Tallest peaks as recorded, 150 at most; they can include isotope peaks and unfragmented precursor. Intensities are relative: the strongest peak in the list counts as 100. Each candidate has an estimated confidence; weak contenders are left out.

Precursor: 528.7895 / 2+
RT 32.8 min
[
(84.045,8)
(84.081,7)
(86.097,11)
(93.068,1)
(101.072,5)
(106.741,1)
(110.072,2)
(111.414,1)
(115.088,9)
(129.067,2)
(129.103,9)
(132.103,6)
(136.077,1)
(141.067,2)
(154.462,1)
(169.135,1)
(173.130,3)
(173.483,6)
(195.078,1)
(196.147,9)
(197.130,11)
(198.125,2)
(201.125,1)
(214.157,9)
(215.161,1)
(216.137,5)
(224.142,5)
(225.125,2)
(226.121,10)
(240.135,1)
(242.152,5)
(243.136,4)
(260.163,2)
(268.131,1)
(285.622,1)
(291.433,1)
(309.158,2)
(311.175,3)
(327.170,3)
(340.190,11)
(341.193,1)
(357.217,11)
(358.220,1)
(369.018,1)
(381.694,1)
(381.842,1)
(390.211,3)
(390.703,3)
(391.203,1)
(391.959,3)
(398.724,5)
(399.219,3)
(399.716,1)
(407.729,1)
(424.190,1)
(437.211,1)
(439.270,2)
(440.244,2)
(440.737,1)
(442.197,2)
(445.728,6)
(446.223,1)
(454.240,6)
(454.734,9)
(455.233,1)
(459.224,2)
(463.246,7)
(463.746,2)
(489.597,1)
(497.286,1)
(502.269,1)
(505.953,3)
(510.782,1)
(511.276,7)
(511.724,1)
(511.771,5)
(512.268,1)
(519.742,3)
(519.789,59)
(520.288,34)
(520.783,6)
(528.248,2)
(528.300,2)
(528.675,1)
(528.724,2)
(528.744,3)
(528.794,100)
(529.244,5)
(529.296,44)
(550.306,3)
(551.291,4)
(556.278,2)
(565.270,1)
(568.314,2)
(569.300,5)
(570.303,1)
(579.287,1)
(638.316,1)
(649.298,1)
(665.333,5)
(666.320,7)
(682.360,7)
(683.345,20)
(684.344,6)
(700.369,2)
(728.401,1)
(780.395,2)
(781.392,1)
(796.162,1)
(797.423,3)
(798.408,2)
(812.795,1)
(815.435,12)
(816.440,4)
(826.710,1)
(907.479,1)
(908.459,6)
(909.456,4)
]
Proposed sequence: QLSKENPQL (confidence 99%)
Modifications: none | Molecular formula: C45H77N13O16 | Theoretical neutral mass: 1055.5611 Da | Intensity explained: 74% | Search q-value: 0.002 | Protein match: Protein O-glucosyltransferase 3 (POGLUT3, Q7Z4H8) | Protein positions: 327-335 | Taxon: Homo sapiens | Neutral mass: 1055.564 Da
Assignments: [(528.79, "p 2+"), (519.79, "p-H2O 2+"), (529.30, "p 2+ M+1"), (520.29, "p-H2O 2+ M+1"), (683.35, "b6-NH3"), (815.44, "y7"), (340.19, "y3-NH3"), (86.10, "imm L/I"), (357.22, "y3"), (226.12, "int PQ"), (214.16, "a2"), (454.73, "b8-NH3 2+"), (84.05, "imm E-H2O"), (463.25, "b8 2+"), (84.08, "imm K-NH3"), (682.36, "b6-H2O"), (684.34, "b6-NH3 M+1"), (908.46, "b8-NH3"), (132.10, "y1"), (454.24, "b8-H2O 2+"), (101.07, "a1"), (224.14, "b2-H2O"), (242.15, "b2"), (569.30, "b5-NH3"), (216.14, "int SK"), (816.44, "y7 M+1"), (243.14, "y2-NH3"), (909.46, "b8-NH3 M+1"), (173.13, "int LS-CO"), (399.22, "b7 2+"), (390.70, "b7-NH3 2+"), (311.18, "b3-H2O"), (797.42, "b7"), (390.21, "b7-H2O 2+"), (459.22, "int SKEN"), (780.40, "b7-NH3"), (568.31, "b5-H2O"), (439.27, "b4-H2O"), (225.13, "b2-NH3"), (798.41, "y7-NH3"), (260.16, "y2"), (700.37, "b6"), (198.13, "int PQ-CO"), (463.75, "b8 2+ M+1"), (341.19, "y3-NH3 M+1"), (570.30, "b5-NH3 M+1"), (358.22, "y3 M+1"), (455.23, "b8-NH3 2+ M+1"), (781.39, "b7-NH3 M+1"), (201.13, "int LS"), (728.40, "y6"), (907.48, "b8-H2O"), (215.16, "a2 M+1"), (391.20, "b7-NH3 2+ M+1")]

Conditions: The sample originates from Homo sapiens. Experimental condition: run type: fraction series; strain: SK-N-MC expressing HLA-A*02:01; material: cells; health: Ewing sarcoma; treatment: interferon gamma; dose: 100 IU/mL; time: 24 h; extract: HLA class I peptides (bb7.2 immunoprecipitation); fraction: 2. Protease: none. MS2 spectra: HCD, acquired on Orbitrap Fusion.